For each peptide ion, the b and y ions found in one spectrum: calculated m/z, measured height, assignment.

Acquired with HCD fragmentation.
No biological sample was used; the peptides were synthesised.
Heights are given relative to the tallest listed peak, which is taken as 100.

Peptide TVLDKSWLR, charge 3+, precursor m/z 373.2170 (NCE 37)
• 175.119 Th / 49.00 y1
• 201.123 Th / 18.01 b2
• 288.203 Th / 14.00 y2
• 345.208 Th / 5.00 y5(2+)
• 402.722 Th / 4.00 y6(2+)
• 459.264 Th / 2.00 y7(2+)
• 474.282 Th / 27.00 y3
• 561.314 Th / 100.00 y4
• 689.409 Th / 38.99 y5
• 804.436 Th / 32.01 y6
• 917.520 Th / 2.00 y7

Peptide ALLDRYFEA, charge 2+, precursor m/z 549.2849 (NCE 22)
• 185.128 Th / 45.00 b2
• 219.098 Th / 14.00 y2
• 298.213 Th / 8.00 b3
• 366.166 Th / 5.00 y3
• 413.239 Th / 1.00 b4
• 440.240 Th / 5.00 b7(2+)
• 457.224 Th / 14.00 y7(2+)
• 504.761 Th / 42.99 b8(2+)
• 513.766 Th / 6.00 y8(2+)
• 529.229 Th / 2.00 y4
• 569.341 Th / 5.00 b5
• 685.330 Th / 3.00 y5
• 732.404 Th / 12.00 b6
• 800.357 Th / 34.01 y6
• 879.472 Th / 50.00 b7
• 913.441 Th / 100.00 y7
• 1008.515 Th / 16.00 b8
• 1026.526 Th / 2.00 y8

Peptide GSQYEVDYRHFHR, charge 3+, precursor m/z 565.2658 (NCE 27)
• 145.061 Th / 8.00 b2
• 175.119 Th / 5.00 y1
• 273.119 Th / 7.00 b3
• 436.183 Th / 6.00 b4
• 458.238 Th / 21.00 y6(2+)
• 459.246 Th / 15.00 y3
• 515.752 Th / 15.00 y7(2+)
• 565.225 Th / 3.00 b5
• 565.286 Th / 100.00 y8(2+)
• 596.305 Th / 15.00 y4
• 629.807 Th / 22.00 y9(2+)
• 664.294 Th / 2.00 b6
• 711.339 Th / 50.98 y10(2+)
• 752.406 Th / 11.00 y5
• 915.470 Th / 47.00 y6
• 1030.497 Th / 27.00 y7

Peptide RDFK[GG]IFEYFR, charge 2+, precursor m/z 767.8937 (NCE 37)
• 175.119 Th / 100.00 y1
• 272.135 Th / 36.01 b2
• 322.187 Th / 14.00 y2
• 419.204 Th / 9.00 b3
• 485.251 Th / 56.98 y3
• 614.293 Th / 15.00 y4
• 661.342 Th / 16.00 b4
• 761.362 Th / 30.00 y5
• 774.426 Th / 22.00 b5
• 874.446 Th / 39.99 y6
• 921.494 Th / 21.00 b6
• 1050.537 Th / 75.98 b7
• 1116.584 Th / 21.00 y7
• 1213.600 Th / 26.00 b8
• 1263.652 Th / 58.98 y8
• 1360.668 Th / 18.01 b9
• 1378.679 Th / 41.99 y9

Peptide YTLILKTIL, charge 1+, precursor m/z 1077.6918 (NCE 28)
• 265.118 Th / 6.00 b2
• 378.202 Th / 41.99 b3
• 474.329 Th / 30.00 y4
• 491.286 Th / 68.99 b4
• 587.413 Th / 25.00 y5
• 604.370 Th / 37.01 b5
• 732.465 Th / 20.00 b6
• 833.513 Th / 100.00 b7
• 946.597 Th / 46.00 b8

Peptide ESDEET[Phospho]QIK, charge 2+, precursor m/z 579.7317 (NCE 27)
• 147.113 Th / 100.00 y1
• 217.082 Th / 25.00 b2
• 260.197 Th / 36.01 y2
• 332.109 Th / 8.00 b3
• 388.255 Th / 18.01 y3
• 471.694 Th / 17.00 y7(2+)
• 515.210 Th / 12.00 y8(2+)
• 569.269 Th / 32.01 y4
• 698.312 Th / 64.99 y5
• 827.355 Th / 41.99 y6
• 942.382 Th / 58.01 y7
• 1029.414 Th / 21.00 y8

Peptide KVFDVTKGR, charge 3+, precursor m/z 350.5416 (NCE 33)
• 175.119 Th / 21.43 y1
• 228.171 Th / 4.28 b2
• 231.145 Th / 12.86 y4(2+)
• 232.140 Th / 51.43 y2
• 280.679 Th / 15.71 y5(2+)
• 338.193 Th / 14.28 y6(2+)
• 360.235 Th / 71.41 y3
• 375.239 Th / 7.14 b3
• 411.727 Th / 20.00 y7(2+)
• 461.283 Th / 100.00 y4
• 490.266 Th / 11.43 b4
• 560.352 Th / 47.14 y5
• 675.378 Th / 69.98 y6
• 822.447 Th / 24.29 y7

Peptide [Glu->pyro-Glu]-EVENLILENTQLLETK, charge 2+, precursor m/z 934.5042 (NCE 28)
• 147.113 Th / 4.00 y1
• 211.108 Th / 3.00 b2
• 248.160 Th / 15.00 y2
• 340.150 Th / 5.00 b3
• 377.203 Th / 14.00 y3
• 454.193 Th / 38.99 b4
• 490.287 Th / 10.00 y4
• 567.277 Th / 100.00 b5
• 603.371 Th / 6.00 y5
• 680.361 Th / 30.00 b6
• 731.430 Th / 4.00 y6
• 793.445 Th / 5.00 b7
• 832.477 Th / 5.00 y7
• 922.488 Th / 2.00 b8
• 946.520 Th / 15.00 y8
• 1075.563 Th / 28.00 y9
• 1137.579 Th / 3.00 b10
• 1188.647 Th / 60.01 y10
• 1301.731 Th / 23.00 y11
• 1378.721 Th / 3.00 b12
• 1414.815 Th / 2.00 y12

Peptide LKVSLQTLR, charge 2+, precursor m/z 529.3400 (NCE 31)
• 175.119 Th / 4.00 y1
• 242.186 Th / 21.00 b2
• 341.255 Th / 13.00 b3
• 389.251 Th / 3.00 y3
• 428.287 Th / 1.00 b4
• 472.798 Th / 22.00 y8(2+)
• 517.309 Th / 7.00 y4
• 630.393 Th / 8.00 y5
• 717.425 Th / 54.00 y6
• 816.494 Th / 100.00 y7
• 944.589 Th / 3.00 y8

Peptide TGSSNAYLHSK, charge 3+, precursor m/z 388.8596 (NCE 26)
• 147.113 Th / 21.00 y1
• 159.076 Th / 68.99 b2
• 186.106 Th / 6.00 y3(2+)
• 234.145 Th / 47.00 y2
• 242.648 Th / 6.00 y4(2+)
• 246.108 Th / 9.00 b3
• 324.179 Th / 14.00 y5(2+)
• 333.140 Th / 3.00 b4
• 359.698 Th / 14.00 y6(2+)
• 371.204 Th / 75.00 y3
• 416.719 Th / 21.00 y7(2+)
• 447.183 Th / 15.00 b5
• 460.235 Th / 40.99 y8(2+)
• 466.217 Th / 1.00 b9(2+)
• 484.288 Th / 100.00 y4
• 503.751 Th / 52.00 y9(2+)
• 509.733 Th / 4.00 b10(2+)
• 518.221 Th / 17.00 b6
• 532.262 Th / 64.99 y10(2+)
• 647.351 Th / 91.99 y5
• 681.284 Th / 2.00 b7
• 718.388 Th / 54.00 y6
• 832.431 Th / 30.00 y7
• 919.463 Th / 11.00 y8
• 931.427 Th / 2.00 b9

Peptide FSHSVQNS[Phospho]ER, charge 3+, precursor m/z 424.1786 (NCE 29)
• 175.119 Th / 100.00 y1
• 304.162 Th / 71.00 y2
• 372.167 Th / 66.99 b3
• 459.199 Th / 81.01 b4
• 558.267 Th / 56.01 b5
• 585.203 Th / 37.01 y4
• 686.326 Th / 37.01 b6

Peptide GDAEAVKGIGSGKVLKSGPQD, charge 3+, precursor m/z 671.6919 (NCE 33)
• 134.045 Th / 9.00 y1
• 173.056 Th / 37.01 b2
• 244.093 Th / 85.01 b3
• 262.103 Th / 10.00 y2
• 359.156 Th / 54.00 y3
• 373.135 Th / 33.01 b4
• 416.178 Th / 29.00 y4
• 422.232 Th / 1.00 y8(2+)
• 444.173 Th / 47.00 b5
• 486.280 Th / 9.00 y9(2+)
• 503.210 Th / 26.00 y5
• 514.790 Th / 7.00 y10(2+)
• 543.241 Th / 29.00 b6
• 558.306 Th / 8.00 y11(2+)
• 585.809 Th / 3.00 b13(2+)
• 586.817 Th / 18.99 y12(2+)
• 631.305 Th / 56.98 y6
• 635.344 Th / 30.00 b14(2+)
• 643.359 Th / 6.00 y13(2+)
• 671.336 Th / 14.00 b7
• 671.870 Th / 62.99 y14(2+)
• 691.886 Th / 8.00 b15(2+)
• 735.917 Th / 83.98 y15(2+)
• 744.389 Th / 100.00 y7
• 755.933 Th / 5.00 b16(2+)
• 785.452 Th / 50.98 y16(2+)
• 820.970 Th / 64.99 y17(2+)
• 827.960 Th / 8.00 b18(2+)
• 841.441 Th / 17.00 b9
• 843.457 Th / 73.00 y8
• 876.486 Th / 10.00 b19(2+)
• 885.491 Th / 25.00 y18(2+)
• 898.463 Th / 6.00 b10
• 921.010 Th / 17.00 y19(2+)
• 940.515 Th / 2.00 b20(2+)
• 971.552 Th / 6.00 y9
• 985.495 Th / 4.00 b11
• 1028.573 Th / 9.00 y10
• 1042.516 Th / 8.00 b12
• 1115.605 Th / 4.00 y11
• 1170.611 Th / 5.00 b13
• 1172.627 Th / 17.00 y12
• 1285.711 Th / 2.00 y13
• 1342.733 Th / 9.00 y14
• 1382.764 Th / 2.00 b15
• 1470.828 Th / 2.00 y15

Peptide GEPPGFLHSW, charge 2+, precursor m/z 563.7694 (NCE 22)
• 187.071 Th / 3.00 b2
• 292.129 Th / 1.00 y2
• 461.725 Th / 2.00 b9(2+)
• 470.737 Th / 100.00 y8(2+)
• 843.415 Th / 4.00 y7
• 940.468 Th / 6.00 y8

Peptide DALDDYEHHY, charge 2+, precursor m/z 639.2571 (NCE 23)
• 182.081 Th / 7.00 y1
• 187.071 Th / 37.01 b2
• 300.155 Th / 18.99 b3
• 319.140 Th / 8.00 y2
• 415.182 Th / 10.00 b4
• 432.170 Th / 4.00 y6(2+)
• 456.199 Th / 13.00 y3
• 489.683 Th / 15.00 y7(2+)
• 530.209 Th / 6.00 b5
• 546.225 Th / 87.99 y8(2+)
• 548.720 Th / 11.00 b9(2+)
• 581.744 Th / 22.00 y9(2+)
• 585.242 Th / 13.00 y4
• 748.305 Th / 21.00 y5
• 863.332 Th / 33.01 y6
• 959.374 Th / 4.00 b8
• 978.359 Th / 100.00 y7
• 1091.443 Th / 25.00 y8
• 1096.433 Th / 3.00 b9